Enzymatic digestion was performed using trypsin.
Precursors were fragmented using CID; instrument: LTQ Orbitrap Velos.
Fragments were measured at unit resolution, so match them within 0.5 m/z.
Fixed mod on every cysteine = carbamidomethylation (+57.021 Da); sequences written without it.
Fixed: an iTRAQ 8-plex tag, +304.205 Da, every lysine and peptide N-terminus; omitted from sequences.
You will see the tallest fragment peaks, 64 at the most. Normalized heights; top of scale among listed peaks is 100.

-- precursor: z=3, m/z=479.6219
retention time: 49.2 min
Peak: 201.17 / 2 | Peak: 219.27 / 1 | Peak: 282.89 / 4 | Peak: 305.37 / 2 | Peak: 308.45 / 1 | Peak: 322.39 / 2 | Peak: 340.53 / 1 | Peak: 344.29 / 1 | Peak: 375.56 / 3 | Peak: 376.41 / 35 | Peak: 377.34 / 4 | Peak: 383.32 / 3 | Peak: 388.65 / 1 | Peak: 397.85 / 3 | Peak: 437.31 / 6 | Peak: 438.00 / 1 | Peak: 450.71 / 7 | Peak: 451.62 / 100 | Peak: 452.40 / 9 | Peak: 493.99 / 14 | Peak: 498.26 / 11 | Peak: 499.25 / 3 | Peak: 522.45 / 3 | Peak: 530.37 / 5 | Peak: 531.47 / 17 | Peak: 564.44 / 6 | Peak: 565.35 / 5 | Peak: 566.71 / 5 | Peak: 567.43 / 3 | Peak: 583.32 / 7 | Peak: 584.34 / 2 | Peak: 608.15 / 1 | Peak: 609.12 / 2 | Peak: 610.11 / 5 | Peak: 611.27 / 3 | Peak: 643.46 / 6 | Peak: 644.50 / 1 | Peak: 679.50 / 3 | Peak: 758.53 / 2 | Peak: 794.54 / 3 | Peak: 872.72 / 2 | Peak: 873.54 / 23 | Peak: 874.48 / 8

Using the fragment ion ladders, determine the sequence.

The neutral mass of the precursor (m/z 479.6219, 3+) is 1435.844 Da.

The y ions, taken from the C-terminus, build up from water plus a proton (19.018):
y1 451.62: +432.60 = K(+304.21)
y2 564.44: +112.82 = L/I
y3 679.50: +115.06 = D
y4 794.54: +115.04 = D
MH+ exceeds the last y ion by 642.31, corresponding to a gap, left open

Reading the b ions from the N-terminus, with a proton (1.007) as the start:
b1 376.41: +375.40 = A with the terminal +304.21
b3 530.37: +153.96 = perhaps G + P (order unknown)
b4 643.46: +113.09 = L/I
b5 758.53: +115.07 = D
b6 873.54: +115.01 = D
What remains between the final b ion and the whole peptide (MH+, less water)? 545.30 = perhaps K(+304.21) + L/I (order unknown)

What the steps support is A{153.96}LDDLK; they leave the rest open. Leu and Ile weigh the same, so both are written L.

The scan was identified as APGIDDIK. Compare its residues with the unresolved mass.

153.96 = PG (calculated 154.074)
Calculated mass 1435.850 Da; observed 1435.844 Da.

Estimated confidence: firm
Ions assigned: {"y1": 451.62, "y2": 564.44, "y2++": 282.89, "y3": 679.50, "y4": 794.54, "y4++": 397.85, "y7++": 531.47, "b1": 376.41, "b3": 530.37, "b4": 643.46, "b5": 758.53, "b6": 873.54, "b6++": 437.31, "b7++": 493.99, "y7-H2O++": 522.45, "b1 isotope": 377.34, "b4 isotope": 644.50, "b6 isotope": 874.48}